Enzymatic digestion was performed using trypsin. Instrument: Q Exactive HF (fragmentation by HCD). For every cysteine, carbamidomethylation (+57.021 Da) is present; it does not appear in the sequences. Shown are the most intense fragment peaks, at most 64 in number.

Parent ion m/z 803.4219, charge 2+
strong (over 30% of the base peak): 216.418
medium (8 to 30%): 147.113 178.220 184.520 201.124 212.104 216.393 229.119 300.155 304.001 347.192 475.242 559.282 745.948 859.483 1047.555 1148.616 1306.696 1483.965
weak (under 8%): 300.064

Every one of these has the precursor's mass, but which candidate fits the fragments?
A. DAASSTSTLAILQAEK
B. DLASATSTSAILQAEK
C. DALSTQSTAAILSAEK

Option B.

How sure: high, 99%
Marked peaks: 147.113 [y1], 347.192 [y3], 475.242 [y4], 859.483 [y8], 1047.555 [y10], 1148.616 [y11], 1306.696 [y13], 229.119 [b2], 300.155 [b3], 559.282 [b6], 201.124 [a2]